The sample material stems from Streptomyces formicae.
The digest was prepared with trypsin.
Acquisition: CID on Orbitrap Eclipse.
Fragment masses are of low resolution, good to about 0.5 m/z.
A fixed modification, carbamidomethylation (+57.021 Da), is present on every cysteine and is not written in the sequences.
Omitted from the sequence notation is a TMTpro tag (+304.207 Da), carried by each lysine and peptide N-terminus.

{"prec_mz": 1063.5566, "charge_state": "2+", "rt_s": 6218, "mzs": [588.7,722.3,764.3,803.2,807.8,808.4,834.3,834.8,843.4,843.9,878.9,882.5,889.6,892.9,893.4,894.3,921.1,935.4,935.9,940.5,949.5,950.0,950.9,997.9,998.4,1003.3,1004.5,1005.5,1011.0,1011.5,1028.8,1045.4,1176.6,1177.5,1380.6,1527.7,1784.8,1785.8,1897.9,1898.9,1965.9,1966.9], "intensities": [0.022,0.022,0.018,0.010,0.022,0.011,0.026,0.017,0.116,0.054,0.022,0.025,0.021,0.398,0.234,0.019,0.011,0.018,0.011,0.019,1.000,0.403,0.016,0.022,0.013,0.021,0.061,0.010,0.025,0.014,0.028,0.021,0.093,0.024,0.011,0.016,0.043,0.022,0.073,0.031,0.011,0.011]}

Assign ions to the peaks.
- b8++, 588.7
- b12++, 807.8
- b13-H2O++, 834.3
- b13++, 843.4
- b5, 889.6
- b14++, 892.9
- y8, 893.4
- y8 13C, 894.3
- b15++, 949.5
- b16++, 997.9
- b6, 1004.5
- b6 13C, 1005.5
- b8, 1176.6
- b8 13C, 1177.5
- b10, 1380.6
- b11, 1527.7
- b14, 1784.8
- b14 13C, 1785.8
- b15, 1897.9
- b15 13C, 1898.9

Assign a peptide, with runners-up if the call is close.
AELRDDGDGFFSAVLPL [99%]

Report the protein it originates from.
1,4-alpha-glucan branching enzyme GlgB (glgB, A0A291QGH9), residues 187 to 203.

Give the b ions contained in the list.
b5, b6, b8, b10, b11, b12, b13, b14, b15 and b16.

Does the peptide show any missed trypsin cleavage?
1 skipped, after R4.